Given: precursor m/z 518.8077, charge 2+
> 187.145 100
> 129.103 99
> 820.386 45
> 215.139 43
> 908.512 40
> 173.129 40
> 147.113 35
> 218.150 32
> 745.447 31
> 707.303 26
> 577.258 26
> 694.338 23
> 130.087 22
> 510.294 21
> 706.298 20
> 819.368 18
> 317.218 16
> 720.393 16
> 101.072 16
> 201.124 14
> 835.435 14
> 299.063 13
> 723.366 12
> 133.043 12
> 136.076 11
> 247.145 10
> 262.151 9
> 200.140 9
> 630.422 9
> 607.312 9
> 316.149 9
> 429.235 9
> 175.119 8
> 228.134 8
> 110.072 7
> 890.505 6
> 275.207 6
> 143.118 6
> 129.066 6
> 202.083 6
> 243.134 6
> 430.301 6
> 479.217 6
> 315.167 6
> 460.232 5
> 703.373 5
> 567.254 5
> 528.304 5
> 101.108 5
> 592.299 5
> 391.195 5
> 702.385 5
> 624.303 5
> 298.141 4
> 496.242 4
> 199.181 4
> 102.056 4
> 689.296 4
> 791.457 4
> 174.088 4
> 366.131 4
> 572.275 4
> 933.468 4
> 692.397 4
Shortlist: {"KYDSIIVAK": "99%"}
Molecular formula: C48H81N11O14
Calculated mass: 1035.5964 Da
Share of listed intensity explained: 44%
Bonds covered: 7 of 8
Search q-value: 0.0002
Protein match: Protein disulfide-isomerase (PF3D7_0827900, C0H4Y6)
Position in protein: 403-411
Organism: Plasmodium falciparum
Order not shown by the fragments: S4-I5
Marked peaks: 101.108 a1 | 129.103 y1-H2O | 130.087 y1-NH3 | 136.076 imm Y | 147.113 y1 | 200.140 y2-H2O | 201.124 y2-NH3 | 218.150 y2 | 298.141 internal-DSI-H2O | 316.149 internal-DSI | 317.218 y3 | 366.131 internal-YDS | 429.235 internal-DSII | 430.301 y4 | 479.217 internal-YDSI | 510.294 prec-NH3^2 | 607.312 b5 | 630.422 y6 | 692.397 a6 | 702.385 b6-H2O | 703.373 b6-NH3 | 720.393 b6 | 745.447 y7 | 890.505 b8 | 908.512 y8

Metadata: This one is from Plasmodium falciparum 3D7. Saponin-released gametocytes lysed in Triton buffer; histones acid-extracted (0.25 M HCl), TCA-precipitated, separated by SDS-PAGE, three gel slices digested with trypsin, chymotrypsin or elastase; NanoAcquity nanoLC coupled to Q Exactive Plus Orbitrap MS/MS. The protein sample was treated with trypsin for digestion. MS used: Q Exactive Plus.